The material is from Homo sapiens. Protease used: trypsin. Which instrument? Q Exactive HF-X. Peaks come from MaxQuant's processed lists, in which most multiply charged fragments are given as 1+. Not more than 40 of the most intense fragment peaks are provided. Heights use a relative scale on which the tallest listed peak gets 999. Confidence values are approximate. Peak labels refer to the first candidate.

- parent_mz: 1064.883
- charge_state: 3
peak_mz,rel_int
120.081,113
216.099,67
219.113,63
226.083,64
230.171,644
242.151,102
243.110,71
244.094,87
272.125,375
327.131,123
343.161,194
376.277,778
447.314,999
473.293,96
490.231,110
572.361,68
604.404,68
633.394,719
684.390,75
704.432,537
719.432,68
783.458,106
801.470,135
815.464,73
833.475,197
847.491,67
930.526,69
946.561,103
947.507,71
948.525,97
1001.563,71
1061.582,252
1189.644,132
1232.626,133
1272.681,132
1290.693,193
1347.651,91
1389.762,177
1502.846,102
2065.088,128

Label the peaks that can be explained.
y1 +K[TMT6plex] = 376.277; y2 +A = 447.314; y3 +W = 633.394; y4 +A = 704.432; y5 +E = 833.475; y9 = 1232.626; y10 +D = 1347.651; b3 +GDV = 272.125; b4 +A = 343.161; b5 +F = 490.231; b7 +VK[TMT6plex] = 946.561; b8 +D = 1061.582; b9 +Q = 1189.644; b10 +T = 1290.693; b11 +V = 1389.762; b12 +I = 1502.846; y5-H2O = 815.464; b10-H2O = 1272.681; internal NT = 216.099; internal AF = 219.113; internal IQ = 242.151; internal QN = 243.110; internal DQ = 244.094; internal K[TMT6plex]D = 473.293; internal VK[TMT6plex]D = 572.361; internal FVK[TMT6plex] = 604.404; internal FVK[TMT6plex]D = 719.432; F immonium = 120.081; cleaved tag = 230.171

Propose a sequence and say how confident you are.
GDVAFVK[TMT6plex]DQTVIQNTDGNNNEAWAK[TMT6plex], 0.99

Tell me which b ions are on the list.
b3, b4, b5, b7, b8, b9, b10, b11 and b12.

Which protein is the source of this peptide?
Serotransferrin (TF, Q29443, Bos taurus), residues 554 to 578.